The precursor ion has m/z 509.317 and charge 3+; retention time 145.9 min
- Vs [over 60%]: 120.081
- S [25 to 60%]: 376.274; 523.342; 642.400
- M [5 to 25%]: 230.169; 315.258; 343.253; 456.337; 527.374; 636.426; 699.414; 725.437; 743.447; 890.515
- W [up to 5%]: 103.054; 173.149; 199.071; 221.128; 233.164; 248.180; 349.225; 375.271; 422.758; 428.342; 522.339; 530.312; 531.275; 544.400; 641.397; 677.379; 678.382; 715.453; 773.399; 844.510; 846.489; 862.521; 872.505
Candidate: [+229.1629]-IIADTFLFK[+229.1629]
Confidence: high
Calculated mass: 1524.9321 Da
Organism: Mus musculus
Residues whose order the peaks leave open: none
Annotation: 120.081 is imm F | 230.169 is whole tag | 315.258 is a1 | 343.253 is b1 | 376.274 is y1 | 428.342 is a2 | 456.337 is b2 | 523.342 is y2 | 527.374 is b3 | 636.426 is y3 | 642.400 is b4 | 715.453 is a5 | 725.437 is b5-H2O | 743.447 is b5 | 862.521 is a6 | 872.505 is b6-H2O | 890.515 is b6

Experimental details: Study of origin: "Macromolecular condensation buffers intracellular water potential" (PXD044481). Source species: Mus musculus. Recorded for this sample: material: primary lung fibroblasts; tmt channels: control, hypoosmotic, hyperosmotic, low temperature, high temperature (duplicates) mixed in one run. Digestion: trypsin. Fragment spectra were generated by HCD and measured on Q Exactive.